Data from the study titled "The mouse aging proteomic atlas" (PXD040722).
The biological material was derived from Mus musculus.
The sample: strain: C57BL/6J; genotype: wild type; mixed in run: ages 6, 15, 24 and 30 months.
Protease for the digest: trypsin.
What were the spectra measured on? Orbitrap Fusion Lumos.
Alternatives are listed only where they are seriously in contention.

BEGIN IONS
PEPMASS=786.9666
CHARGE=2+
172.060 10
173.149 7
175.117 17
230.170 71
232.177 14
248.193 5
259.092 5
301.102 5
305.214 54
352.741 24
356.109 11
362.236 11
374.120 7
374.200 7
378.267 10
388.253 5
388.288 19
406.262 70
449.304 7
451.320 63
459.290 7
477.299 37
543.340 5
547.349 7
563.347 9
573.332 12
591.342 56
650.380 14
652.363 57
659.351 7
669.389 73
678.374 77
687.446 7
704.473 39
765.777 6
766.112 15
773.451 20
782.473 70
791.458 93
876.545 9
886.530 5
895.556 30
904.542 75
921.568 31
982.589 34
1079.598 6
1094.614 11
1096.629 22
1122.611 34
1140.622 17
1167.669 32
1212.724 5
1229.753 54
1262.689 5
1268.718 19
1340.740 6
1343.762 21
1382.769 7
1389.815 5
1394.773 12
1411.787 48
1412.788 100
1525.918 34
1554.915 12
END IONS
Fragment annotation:
ion	m/z
y1	451.320
y2	669.389
y3	782.473
y4	895.556
y5	982.589
y6	1096.629
y7	1167.669
b1	406.262
b2	477.299
b3	591.342
b4	678.374
b5	791.458
b6	904.542
b7	1122.611
y2-NH3	652.363
y6-NH3	1079.598
b2-H2O	459.290
b3-H2O	573.332
b5-H2O	773.451
b6-H2O	886.530
a1	378.267
a2	449.304
a3	563.347
a4	650.380
a6	876.545
a7	1094.614
intact tag	305.214
Suggested sequence: [+304.2071]-TANSLLW[+31.9898]K[+304.2071]
P(correct): 0.90
Formula: C59[13C]14H119N13[15N]4O20 | Theoretical neutral mass: 1571.9168 Da | Precursor mass error: +1.1 ppm | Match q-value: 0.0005 | Protein's organism: Mus musculus | Neutral mass: 1571.919 Da | Order not shown by the fragments: none